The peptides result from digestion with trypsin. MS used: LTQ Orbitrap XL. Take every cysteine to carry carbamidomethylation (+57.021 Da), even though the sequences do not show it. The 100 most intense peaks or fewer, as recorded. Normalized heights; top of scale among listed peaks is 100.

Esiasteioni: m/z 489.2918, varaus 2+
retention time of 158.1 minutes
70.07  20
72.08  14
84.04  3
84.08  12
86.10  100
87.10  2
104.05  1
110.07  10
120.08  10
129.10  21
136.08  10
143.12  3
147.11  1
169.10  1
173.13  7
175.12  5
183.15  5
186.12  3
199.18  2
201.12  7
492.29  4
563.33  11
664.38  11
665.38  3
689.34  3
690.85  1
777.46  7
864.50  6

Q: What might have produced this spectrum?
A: {"LSLTAAVFR": "98%"}

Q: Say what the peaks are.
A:
72.08 → V immonium
86.10 → L/I immonium
87.10 → L/I immonium iso1
120.08 → F immonium
173.13 → a2
175.12 → y1
201.12 → b2
492.29 → y4
563.33 → y5
664.38 → y6
665.38 → y6 iso1
777.46 → y7
864.50 → y8

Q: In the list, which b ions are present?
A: b2.

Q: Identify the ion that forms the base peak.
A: The peak at m/z 86.10 comes from L/I immonium, that is, the immonium ion of leucine or isoleucine.

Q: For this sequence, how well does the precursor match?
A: Theory gives m/z 489.2926; the error is then -1.6 ppm.

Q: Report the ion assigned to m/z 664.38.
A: m/z 664.38 = y6; the last 6 residues (TAAVFR), charge 1+.